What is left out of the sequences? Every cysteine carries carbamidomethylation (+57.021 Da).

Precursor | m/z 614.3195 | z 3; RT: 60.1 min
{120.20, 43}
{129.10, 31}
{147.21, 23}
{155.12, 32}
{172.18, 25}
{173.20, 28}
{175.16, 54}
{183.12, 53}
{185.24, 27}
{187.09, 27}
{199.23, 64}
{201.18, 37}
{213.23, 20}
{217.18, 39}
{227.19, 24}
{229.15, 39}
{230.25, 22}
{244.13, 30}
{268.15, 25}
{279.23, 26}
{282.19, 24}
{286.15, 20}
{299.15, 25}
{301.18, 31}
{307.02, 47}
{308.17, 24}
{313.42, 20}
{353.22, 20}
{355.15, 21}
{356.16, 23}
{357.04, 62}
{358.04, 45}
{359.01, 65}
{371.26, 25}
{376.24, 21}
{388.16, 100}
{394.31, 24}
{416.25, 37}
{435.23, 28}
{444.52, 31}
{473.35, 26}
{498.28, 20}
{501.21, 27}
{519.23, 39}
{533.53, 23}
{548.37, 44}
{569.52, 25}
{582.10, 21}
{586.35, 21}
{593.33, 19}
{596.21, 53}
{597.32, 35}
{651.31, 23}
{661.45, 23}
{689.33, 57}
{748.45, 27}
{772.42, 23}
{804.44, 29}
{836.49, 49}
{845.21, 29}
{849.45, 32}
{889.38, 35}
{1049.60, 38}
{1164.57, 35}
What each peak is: [(175.16, "y(1) +R"), (519.23, "y(4) +CAL"), (689.33, "y(6) +GL"), (836.49, "y(7) +F"), (1049.60, "y(10) +GGV"), (1164.57, "y(11) +D"), (651.31, "y(12) 2+ +H"), (299.15, "b(3) +QAV"), (849.45, "b(9)"), (501.21, "y(4)-H2O"), (183.12, "b(2)-NH3"), (282.19, "b(3)-NH3"), (394.31, "b(4)-H2O"), (416.25, "b(9)-H2O 2+"), (172.18, "a(2)"), (120.20, "imm. F")]
Putative IDs:
#1 QAVLGAHDGGVFGLCALR (prob. 99%)
Calculated monoisotopic mass: 1839.9414 Da; Precursor mass error: -2.6 ppm; Intensity explained: 28%; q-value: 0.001; From protein: Echinoderm microtubule-associated protein-like 2 (EML2, O95834); Location: 287-304; Neutral mass: 1839.937 Da; Peptide ends: one end was not made by the enzyme

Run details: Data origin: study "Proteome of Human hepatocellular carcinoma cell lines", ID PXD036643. Organism(s): Homo sapiens. Sample details: run type: fraction series; strain: HCCLM3; material: cultured cells; health: hepatocellular carcinoma; medium: DMEM with 10% fetal bovine serum; extract: whole-cell lysate tryptic peptides, high-pH reversed-phase fractionated; fraction: 6. Proteins were subjected to digestion with trypsin. Setup: Q Exactive HF, HCD. Fragments were measured at unit resolution, so match them within 0.5 m/z.